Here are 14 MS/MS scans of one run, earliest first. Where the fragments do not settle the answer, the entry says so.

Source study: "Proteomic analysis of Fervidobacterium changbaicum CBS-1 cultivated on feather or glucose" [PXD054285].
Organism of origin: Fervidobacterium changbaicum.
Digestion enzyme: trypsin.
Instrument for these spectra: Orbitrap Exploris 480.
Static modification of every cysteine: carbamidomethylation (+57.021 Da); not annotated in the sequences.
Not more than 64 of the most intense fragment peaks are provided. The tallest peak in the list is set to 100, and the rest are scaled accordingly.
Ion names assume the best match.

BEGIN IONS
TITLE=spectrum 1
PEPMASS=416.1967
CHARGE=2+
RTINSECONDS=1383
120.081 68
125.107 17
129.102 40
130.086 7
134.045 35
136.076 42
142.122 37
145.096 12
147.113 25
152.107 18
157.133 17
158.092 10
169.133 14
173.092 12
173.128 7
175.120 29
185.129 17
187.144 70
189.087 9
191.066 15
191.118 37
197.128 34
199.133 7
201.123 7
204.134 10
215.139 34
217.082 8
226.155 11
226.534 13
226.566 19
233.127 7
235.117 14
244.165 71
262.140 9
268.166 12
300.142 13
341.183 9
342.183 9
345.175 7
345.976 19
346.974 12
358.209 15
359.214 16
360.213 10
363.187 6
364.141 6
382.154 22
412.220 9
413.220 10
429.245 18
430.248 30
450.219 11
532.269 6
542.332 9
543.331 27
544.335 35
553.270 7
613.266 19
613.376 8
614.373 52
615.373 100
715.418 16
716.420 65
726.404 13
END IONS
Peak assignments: -
Leading candidate: unassigned

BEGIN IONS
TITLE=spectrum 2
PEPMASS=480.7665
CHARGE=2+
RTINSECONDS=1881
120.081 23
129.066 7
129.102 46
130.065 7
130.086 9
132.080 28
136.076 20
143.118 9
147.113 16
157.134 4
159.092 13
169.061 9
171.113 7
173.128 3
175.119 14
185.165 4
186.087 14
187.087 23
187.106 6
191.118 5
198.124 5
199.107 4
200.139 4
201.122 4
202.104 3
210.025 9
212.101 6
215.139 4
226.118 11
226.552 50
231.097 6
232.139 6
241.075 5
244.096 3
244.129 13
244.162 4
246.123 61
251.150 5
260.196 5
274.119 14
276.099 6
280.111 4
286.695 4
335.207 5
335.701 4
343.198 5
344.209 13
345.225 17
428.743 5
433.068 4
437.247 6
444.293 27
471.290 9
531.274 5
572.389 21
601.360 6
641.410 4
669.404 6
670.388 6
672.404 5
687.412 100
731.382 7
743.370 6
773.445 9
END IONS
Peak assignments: -
Leading candidate: no confident match

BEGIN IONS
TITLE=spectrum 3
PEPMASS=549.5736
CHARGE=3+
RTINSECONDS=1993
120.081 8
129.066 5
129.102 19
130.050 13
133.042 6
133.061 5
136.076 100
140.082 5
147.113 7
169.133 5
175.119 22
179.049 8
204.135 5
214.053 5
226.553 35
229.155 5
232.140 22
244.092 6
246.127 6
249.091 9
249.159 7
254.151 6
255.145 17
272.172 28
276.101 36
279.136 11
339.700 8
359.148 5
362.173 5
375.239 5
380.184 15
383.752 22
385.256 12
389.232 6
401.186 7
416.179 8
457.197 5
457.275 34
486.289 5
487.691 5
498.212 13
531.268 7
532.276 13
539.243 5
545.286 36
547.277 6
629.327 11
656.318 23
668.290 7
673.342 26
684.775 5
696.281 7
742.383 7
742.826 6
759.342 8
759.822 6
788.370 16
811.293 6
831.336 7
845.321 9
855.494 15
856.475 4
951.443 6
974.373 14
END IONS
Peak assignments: -
Leading candidate: no peptide assigned

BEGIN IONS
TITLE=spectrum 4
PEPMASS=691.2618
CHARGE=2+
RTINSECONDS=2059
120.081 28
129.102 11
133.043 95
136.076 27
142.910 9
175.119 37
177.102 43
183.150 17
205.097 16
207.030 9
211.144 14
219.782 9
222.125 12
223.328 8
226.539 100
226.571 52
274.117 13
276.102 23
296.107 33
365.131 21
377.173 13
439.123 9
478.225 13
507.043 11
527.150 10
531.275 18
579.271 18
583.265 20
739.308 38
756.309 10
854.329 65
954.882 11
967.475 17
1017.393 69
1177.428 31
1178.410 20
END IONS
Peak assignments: y1 +R at 175.119, y3 +SD at 377.173, y4 +T at 478.225, y5 +T at 579.271, y6 +C at 739.308, y7 +D at 854.329, y8 +Y at 1017.393, y9 +C at 1177.428, b2 +GF at 205.097, b3 +C at 365.131, a2 at 177.102, imm. F at 120.081, imm. C(cam) at 133.043, imm. Y at 136.076
Leading candidate: GFCYDCTTSDR (confidence 99%)
Cleavages seen: 8 of 10
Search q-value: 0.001

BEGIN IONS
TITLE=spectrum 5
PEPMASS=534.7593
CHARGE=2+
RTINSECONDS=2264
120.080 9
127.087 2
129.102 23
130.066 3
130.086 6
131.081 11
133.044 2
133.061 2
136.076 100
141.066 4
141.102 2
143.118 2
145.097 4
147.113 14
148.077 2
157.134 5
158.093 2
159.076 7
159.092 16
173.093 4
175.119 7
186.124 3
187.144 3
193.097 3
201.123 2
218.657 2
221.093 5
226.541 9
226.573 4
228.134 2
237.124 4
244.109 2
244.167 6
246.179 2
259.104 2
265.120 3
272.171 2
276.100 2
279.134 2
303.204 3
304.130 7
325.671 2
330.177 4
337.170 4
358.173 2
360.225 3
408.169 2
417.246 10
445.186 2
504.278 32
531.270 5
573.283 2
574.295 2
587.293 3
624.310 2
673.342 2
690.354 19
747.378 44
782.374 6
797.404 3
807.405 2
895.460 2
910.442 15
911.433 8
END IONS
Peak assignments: -
Leading candidate: none found

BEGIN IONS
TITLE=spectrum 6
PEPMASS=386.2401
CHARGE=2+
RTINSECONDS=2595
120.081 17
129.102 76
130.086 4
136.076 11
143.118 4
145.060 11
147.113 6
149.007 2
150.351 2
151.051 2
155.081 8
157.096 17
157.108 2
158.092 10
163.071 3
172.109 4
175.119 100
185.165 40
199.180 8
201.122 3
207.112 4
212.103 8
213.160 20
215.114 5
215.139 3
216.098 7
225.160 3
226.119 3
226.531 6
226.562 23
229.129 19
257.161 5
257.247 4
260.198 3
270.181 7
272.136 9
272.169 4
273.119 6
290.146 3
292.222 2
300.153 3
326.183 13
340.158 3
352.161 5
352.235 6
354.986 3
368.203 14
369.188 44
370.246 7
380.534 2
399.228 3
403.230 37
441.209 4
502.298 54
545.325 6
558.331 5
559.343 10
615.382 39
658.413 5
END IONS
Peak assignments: y1 +R at 175.119, y2 +D at 290.146, y3 +L at 403.230, y4 +V at 502.298, y5 +I at 615.382, b2 +GV at 157.096, b3 +I at 270.181, y1-H2O at 157.108, y1-NH3 at 158.092, y2-H2O at 272.136, y2-NH3 at 273.119, a2 at 129.102, int. VI-CO at 185.165, int. VI at 213.160
Leading candidate: GVIVLDR (confidence 80%); none of these (confidence 20%)

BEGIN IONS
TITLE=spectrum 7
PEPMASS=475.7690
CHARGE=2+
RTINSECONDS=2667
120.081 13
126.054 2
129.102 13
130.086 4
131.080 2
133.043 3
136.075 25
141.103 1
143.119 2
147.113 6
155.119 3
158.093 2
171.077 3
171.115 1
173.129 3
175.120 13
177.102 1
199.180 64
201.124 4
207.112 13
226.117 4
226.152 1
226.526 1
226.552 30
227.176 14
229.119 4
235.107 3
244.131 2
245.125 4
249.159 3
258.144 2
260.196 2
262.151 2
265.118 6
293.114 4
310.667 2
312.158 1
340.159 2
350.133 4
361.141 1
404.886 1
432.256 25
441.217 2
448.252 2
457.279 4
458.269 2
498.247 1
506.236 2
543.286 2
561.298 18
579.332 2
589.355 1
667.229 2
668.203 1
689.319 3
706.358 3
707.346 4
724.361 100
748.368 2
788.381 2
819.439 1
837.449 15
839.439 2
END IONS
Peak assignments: y1 +R at 175.120, y2 +S at 262.151, y4 +GL at 432.256, y5 +E at 561.298, y6 +Y at 724.361, y7 +I at 837.449, b2 +II at 227.176, y1-NH3 at 158.093, y2-NH3 at 245.125, y5-H2O at 543.286, y6-H2O at 706.358, y6-NH3 at 707.346, y7-H2O at 819.439, a2 at 199.180, int. GL-CO at 143.119, int. GL at 171.115, int. LS-CO at 173.129, int. LS at 201.124, int. GLS at 258.144, int. YE-CO at 265.118, int. YE at 293.114, int. YEG at 350.133, imm. Y at 136.075
Leading candidate: IIYEGLSR (confidence 95%)
Cleavages seen: 6 of 7
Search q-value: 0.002

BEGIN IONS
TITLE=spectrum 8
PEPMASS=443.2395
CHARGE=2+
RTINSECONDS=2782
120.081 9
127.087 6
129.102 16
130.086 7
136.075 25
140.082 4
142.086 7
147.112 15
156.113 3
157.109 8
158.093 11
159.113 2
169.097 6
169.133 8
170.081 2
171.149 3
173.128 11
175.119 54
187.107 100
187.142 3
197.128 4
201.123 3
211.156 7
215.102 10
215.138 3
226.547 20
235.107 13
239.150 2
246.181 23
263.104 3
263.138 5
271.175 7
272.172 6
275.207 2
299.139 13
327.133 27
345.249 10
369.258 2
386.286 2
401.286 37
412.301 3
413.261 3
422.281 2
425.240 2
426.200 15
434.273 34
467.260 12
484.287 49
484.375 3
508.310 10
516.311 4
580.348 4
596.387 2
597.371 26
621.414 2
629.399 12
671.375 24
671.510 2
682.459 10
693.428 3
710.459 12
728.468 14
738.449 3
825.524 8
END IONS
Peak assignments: -
Leading candidate: no peptide assigned
Some peaks fit a peptide that may have been co-isolated: RVLDILR [z=2] - y1 at 175.119, b3 at 369.258, y3 at 401.286, b4 at 484.287, y4 at 516.311, b5 at 597.371, y5 at 629.399, b6 at 710.459, y6 at 728.468

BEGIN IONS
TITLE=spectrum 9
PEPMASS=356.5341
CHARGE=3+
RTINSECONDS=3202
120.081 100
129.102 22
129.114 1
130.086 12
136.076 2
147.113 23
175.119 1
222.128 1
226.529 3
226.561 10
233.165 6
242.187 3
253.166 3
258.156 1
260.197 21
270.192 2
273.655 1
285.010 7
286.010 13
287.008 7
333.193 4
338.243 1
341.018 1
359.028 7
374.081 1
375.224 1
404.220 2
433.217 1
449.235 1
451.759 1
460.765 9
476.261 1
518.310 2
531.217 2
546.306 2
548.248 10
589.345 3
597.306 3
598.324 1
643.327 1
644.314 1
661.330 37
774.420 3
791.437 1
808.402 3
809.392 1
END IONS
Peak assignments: y1 +K at 147.113, y2 +L at 260.197, y3 +D at 375.224, y6++ +REF at 404.220, y7++ +L at 460.765, b4 at 546.306, b4++ at 273.655, b6 +FD at 808.402, y1-H2O at 129.102, y1-NH3 at 130.086, y2-H2O at 242.187, y7-H2O++ at 451.759, a2 at 233.165, a4 at 518.310, int. LR at 270.192, int. REF at 433.217, int. REFD at 548.248, imm. F at 120.081, imm. R at 129.114
Leading candidate: FLREFDLK (confidence 95%)
Cleavages seen: 6 of 7
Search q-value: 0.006

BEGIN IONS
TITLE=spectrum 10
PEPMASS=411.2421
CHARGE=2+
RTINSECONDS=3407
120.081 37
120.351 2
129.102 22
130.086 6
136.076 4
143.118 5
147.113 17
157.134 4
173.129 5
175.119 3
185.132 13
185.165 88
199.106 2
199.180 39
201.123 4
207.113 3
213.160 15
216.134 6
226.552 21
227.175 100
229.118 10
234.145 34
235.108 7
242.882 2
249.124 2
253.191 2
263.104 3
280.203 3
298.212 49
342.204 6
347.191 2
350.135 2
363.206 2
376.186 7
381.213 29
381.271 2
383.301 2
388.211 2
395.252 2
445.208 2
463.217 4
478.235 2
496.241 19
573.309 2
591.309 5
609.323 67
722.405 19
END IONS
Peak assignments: y1 +K at 147.113, y2 +S at 234.145, y3 +F at 381.213, y4 +D at 496.241, y5 +L at 609.323, y6 +I at 722.405, b2 +VI at 213.160, y1-H2O at 129.102, y1-NH3 at 130.086, y2-H2O at 216.134, y3-H2O at 363.206, y5-H2O at 591.309, a2 at 185.165, int. IL-CO at 199.180, int. LD-CO at 201.123, int. FS-CO at 207.113, int. IL at 227.175, int. LD at 229.118, int. FS at 235.108, int. DF at 263.104, int. ILD at 342.204, int. DFS at 350.135, int. LDF at 376.186, int. LDFS at 463.217, imm. F at 120.081
Leading candidate: VILDFSK (confidence 90%); VLLDFSK (confidence 10%)
Mass alone cannot separate the I and L versions.
Cleavages seen: 6 of 6
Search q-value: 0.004

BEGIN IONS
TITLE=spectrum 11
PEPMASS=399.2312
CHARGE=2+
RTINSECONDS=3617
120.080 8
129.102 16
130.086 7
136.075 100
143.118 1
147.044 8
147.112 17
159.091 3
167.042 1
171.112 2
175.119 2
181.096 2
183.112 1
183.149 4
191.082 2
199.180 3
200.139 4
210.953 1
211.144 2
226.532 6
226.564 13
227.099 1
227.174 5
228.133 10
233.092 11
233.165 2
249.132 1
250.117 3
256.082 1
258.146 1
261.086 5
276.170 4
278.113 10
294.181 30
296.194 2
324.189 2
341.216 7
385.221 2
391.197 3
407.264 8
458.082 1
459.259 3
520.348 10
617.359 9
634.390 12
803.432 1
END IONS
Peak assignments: y1 +K at 147.112, y2 +F at 294.181, y3 +L at 407.264, b3 +AGV at 228.133, b4 +Y at 391.197, y1-H2O at 129.102, y1-NH3 at 130.086, y2-H2O at 276.170, a3 at 200.139, imm. F at 120.080, imm. Y at 136.075
Leading candidate: AGVYLFK (confidence 45%); none of these (confidence 55%)

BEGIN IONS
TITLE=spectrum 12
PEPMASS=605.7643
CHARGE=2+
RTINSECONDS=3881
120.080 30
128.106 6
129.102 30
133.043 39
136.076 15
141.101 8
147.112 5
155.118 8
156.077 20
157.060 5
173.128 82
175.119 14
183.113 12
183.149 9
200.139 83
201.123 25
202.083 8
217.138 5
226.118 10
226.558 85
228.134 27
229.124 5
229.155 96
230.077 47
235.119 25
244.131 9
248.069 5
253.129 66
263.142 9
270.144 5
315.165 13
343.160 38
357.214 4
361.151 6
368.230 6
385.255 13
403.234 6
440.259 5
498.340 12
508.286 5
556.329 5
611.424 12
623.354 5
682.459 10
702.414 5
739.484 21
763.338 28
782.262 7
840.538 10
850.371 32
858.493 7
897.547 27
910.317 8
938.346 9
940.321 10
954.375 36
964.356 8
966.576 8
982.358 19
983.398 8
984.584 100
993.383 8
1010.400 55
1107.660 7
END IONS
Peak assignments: -
Leading candidate: no peptide assigned

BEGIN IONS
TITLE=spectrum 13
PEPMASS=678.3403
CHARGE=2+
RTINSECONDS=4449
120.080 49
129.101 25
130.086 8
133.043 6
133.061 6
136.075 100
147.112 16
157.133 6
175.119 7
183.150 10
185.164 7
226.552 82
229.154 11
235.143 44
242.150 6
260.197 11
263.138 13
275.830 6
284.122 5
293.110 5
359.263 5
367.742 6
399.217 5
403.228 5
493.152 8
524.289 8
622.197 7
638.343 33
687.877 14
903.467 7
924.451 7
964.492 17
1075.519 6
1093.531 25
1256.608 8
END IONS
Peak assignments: y1 +K at 147.112, y2 +I at 260.197, y3 +V at 359.263, y8 at 964.492, y9 +E at 1093.531, y10 +Y at 1256.608, b2 +VY at 263.138, y1-H2O at 129.101, y1-NH3 at 130.086, y9-H2O at 1075.519, a2 at 235.143, int. YE at 293.110, int. DDDF at 493.152, imm. F at 120.080, imm. Y at 136.075
Leading candidate: VYEDDDFIVIK (confidence 98%)
Cleavages seen: 6 of 10
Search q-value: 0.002

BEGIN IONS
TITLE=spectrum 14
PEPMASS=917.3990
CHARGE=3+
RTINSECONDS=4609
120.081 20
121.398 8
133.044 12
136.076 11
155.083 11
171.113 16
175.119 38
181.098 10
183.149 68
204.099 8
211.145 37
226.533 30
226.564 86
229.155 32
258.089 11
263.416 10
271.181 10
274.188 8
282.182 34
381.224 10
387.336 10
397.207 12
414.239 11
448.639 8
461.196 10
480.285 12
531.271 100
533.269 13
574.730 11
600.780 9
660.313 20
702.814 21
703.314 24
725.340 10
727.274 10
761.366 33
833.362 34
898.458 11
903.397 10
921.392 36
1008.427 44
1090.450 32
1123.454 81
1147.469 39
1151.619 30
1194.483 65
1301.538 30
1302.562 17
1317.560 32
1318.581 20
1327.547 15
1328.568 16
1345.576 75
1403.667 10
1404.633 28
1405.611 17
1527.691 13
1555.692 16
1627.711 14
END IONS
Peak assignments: -
Leading candidate: not identified